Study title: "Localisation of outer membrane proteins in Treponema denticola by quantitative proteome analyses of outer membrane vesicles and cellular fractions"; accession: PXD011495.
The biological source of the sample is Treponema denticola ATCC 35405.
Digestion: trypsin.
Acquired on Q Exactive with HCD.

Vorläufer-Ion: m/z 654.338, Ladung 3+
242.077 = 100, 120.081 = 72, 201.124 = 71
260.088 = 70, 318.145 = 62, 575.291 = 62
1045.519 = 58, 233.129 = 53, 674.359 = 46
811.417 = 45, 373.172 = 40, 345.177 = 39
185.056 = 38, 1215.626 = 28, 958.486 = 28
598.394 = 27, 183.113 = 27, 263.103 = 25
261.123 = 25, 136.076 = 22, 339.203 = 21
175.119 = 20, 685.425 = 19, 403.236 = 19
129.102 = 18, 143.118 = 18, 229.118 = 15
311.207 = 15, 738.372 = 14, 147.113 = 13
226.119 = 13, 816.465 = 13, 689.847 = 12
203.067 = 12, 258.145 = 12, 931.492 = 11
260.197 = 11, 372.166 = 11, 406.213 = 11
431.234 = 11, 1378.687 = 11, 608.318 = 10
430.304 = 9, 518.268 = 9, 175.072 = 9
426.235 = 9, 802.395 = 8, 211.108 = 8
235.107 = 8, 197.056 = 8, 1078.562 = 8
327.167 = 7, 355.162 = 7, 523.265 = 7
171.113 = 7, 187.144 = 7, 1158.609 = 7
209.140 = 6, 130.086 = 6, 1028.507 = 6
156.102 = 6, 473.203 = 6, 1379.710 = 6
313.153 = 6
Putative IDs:
1) DSGLIPYGISFHVGSQQR - confident
Modified residues: none; Theoretical neutral mass: 1959.9803 Da; Explained intensity: 77%; Backbone bonds with an ion: 15 of 17; Organism: Treponema denticola; Order not fixed by the main ion series: D1-S2
Fragment matches:
- 242.077: b3-H2O
- 120.081: imm F
- 201.124: int. IS
- 260.088: b3
- 318.145: int. PYG
- 575.291: y5
- 1045.519: y9
- 233.129: int. PY-CO
- 674.359: y6
- 811.417: y7
- 373.172: b4
- 345.177: a4
- 185.056: b2-H2O
- 1215.626: y11
- 958.486: y8
- 183.113: int. IS-H2O
- 261.123: int. PY
- 136.076: imm Y
- 175.119: y1
- 143.118: int. GL-CO
- 738.372: y13²⁺
- 689.847: y12²⁺
- 203.067: b2
- 258.145: int. SGL
- 372.166: int. SFH
- 406.213: y7²⁺
- 431.234: y3
- 1378.687: y12
- 608.318: y11²⁺
- 518.268: y4
- 175.072: a2
- 235.107: int. SF
- 355.162: b4-H2O
- 523.265: y9²⁺
- 171.113: int. GL
- 1158.609: y10